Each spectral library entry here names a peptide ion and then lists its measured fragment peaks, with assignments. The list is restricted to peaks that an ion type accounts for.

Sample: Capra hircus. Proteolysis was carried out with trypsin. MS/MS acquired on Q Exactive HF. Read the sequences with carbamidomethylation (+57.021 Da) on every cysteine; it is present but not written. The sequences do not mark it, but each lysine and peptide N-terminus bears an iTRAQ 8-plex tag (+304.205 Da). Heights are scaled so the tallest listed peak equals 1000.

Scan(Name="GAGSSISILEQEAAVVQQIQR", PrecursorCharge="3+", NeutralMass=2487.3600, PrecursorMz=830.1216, ms2=[(101.071, 258, "imm Q"), (102.055, 138, "imm E"), (129.066, 126, "internal-AG"), (171.112, 128, "internal-AV"), (175.118, 514, "y1"), (215.138, 108, "internal-LE-CO"), (228.136, 106, "internal-VQ"), (240.099, 369, "internal-EQ-H2O"), (242.150, 144, "internal-QI"), (243.135, 115, "internal-LE"), (257.127, 145, "internal-QQ"), (258.109, 415, "internal-EQ"), (286.150, 134, "y2-NH3"), (303.176, 188, "y2"), (356.192, 127, "internal-VQQ"), (362.230, 176, "b1"), (416.266, 135, "y3"), (433.264, 260, "b2"), (469.276, 91, "internal-VQQI"), (544.321, 112, "y4"), (577.319, 177, "b4"), (646.344, 177, "b5-H2O"), (664.360, 497, "b5"), (672.377, 497, "y5"), (759.423, 122, "b6-H2O"), (771.449, 622, "y6"), (777.440, 377, "b6"), (846.456, 1000, "b7-H2O"), (864.481, 551, "b7"), (870.518, 375, "y7"), (941.558, 444, "y8"), (959.545, 265, "b8-H2O"), (977.560, 496, "b8"), (1012.593, 419, "y9"), (1090.625, 176, "b9"), (1141.633, 314, "y10"), (1219.696, 168, "b10"), (1269.687, 127, "y11")])
Conf.: firm

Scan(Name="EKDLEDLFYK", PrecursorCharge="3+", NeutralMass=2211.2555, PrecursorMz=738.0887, ms2=[(102.055, 42, "imm E"), (136.076, 227, "imm Y"), (305.209, 135, "tag ion"), (358.161, 48, "internal-DLE"), (406.258, 34, "a1"), (433.780, 55, "b2^2"), (434.250, 256, "b1"), (451.315, 336, "y1"), (491.291, 774, "b3^2"), (547.835, 83, "b4^2"), (612.353, 131, "b5^2"), (614.377, 244, "y2"), (660.864, 87, "b6-H2O^2"), (669.867, 1000, "b6^2"), (726.409, 198, "b7^2"), (761.449, 126, "y3"), (790.453, 33, "internal-KDLE"), (799.936, 59, "b8^2"), (874.531, 87, "y4"), (981.574, 51, "b3"), (989.559, 37, "y5"), (1094.657, 31, "b4"), (1338.740, 78, "b6"), (1598.881, 26, "b8")])
Conf.: firm